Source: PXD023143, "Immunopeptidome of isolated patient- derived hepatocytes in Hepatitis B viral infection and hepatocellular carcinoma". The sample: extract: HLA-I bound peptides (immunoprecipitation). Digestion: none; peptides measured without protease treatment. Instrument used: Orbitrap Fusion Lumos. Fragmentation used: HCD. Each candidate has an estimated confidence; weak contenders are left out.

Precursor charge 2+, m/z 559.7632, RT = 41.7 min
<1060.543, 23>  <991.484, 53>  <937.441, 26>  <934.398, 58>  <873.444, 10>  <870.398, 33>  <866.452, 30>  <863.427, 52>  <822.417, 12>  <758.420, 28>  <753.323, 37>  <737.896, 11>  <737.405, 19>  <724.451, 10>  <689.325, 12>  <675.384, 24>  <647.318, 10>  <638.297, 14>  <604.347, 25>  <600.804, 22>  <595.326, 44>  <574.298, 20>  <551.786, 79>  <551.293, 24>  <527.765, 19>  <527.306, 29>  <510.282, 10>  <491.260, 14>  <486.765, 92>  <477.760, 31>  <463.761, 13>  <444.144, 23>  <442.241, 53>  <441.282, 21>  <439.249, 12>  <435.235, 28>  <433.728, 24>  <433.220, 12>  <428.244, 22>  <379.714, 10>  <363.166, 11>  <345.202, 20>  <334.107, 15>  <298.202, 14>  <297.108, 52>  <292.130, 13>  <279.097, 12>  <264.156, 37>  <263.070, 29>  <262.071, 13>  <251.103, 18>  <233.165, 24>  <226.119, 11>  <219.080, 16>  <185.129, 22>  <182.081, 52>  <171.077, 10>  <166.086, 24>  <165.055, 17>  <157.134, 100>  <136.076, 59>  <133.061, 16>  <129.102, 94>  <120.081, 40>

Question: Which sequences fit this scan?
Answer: ALKQYAM[Oxidation]DY
Posterior probability: 99%

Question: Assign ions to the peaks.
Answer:
ion	m/z
imm. Y	136.076
a2	157.134
y1	182.081
b2	185.129
y2-H2O	279.097
y2	297.108
internal-AM[Oxidation]D	334.107
internal-QYA	363.166
b4	441.282
y3	444.144
internal-KQYA	491.260
prec-CH4SO++	527.765
b5	604.347
b6	675.384
b7-CH4SO	758.420
b7	822.417
y7-CH4SO	870.398
b8-CH4SO	873.444
y7	934.398
b8	937.441

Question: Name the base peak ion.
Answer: m/z 157.134, ion a2, the first 2 residues (AL), charge 1+, minus CO.

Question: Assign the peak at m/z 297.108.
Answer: The ion y2 gives the peak at m/z 297.108; it corresponds to the last 2 residues (DY), charge 1+.

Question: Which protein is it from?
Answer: Interferon-induced protein with tetratricopeptide repeats 3 (IFIT3, O14879), residues 309 to 317.